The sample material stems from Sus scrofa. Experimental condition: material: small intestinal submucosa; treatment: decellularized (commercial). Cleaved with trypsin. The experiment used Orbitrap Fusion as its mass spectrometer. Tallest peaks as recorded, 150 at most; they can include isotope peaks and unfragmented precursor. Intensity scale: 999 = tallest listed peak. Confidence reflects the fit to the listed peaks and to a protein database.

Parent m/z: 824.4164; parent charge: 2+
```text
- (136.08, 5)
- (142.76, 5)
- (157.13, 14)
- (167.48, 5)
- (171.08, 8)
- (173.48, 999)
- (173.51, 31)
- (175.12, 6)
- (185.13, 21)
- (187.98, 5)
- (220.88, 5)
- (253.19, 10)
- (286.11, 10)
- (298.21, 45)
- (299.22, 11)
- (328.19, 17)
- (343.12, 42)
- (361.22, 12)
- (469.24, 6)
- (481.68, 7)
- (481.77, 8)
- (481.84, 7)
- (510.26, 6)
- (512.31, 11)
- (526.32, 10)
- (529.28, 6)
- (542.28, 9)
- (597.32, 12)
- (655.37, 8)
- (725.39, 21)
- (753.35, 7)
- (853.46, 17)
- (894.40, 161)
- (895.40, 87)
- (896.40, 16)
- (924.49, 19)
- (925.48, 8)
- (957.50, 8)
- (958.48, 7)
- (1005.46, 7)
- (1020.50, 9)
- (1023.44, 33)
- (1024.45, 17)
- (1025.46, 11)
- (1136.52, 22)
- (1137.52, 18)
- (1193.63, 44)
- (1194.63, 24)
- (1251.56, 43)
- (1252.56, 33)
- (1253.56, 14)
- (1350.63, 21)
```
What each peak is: 894.40 = y8+, 895.40 = y8+ isotope, 298.21 = b3+, 1251.56 = y11+, 1252.56 = y11+ isotope, 1023.44 = y9+, 1136.52 = y10+, 185.13 = b2+, 1350.63 = y12+, 924.49 = b9+, 1137.52 = y10+ isotope, 328.19 = internal LVD, 1024.45 = y9+ isotope, 896.40 = y8+ 2nd isotope, 1253.56 = y11+ 2nd isotope, 157.13 = a2+, 361.22 = y3+, 512.31 = b5+, 299.22 = b3+ isotope, 175.12 = y1+
Interpretation: AILVDLEP(ox)GTM(ox)DSVR
Estimated probability: 70%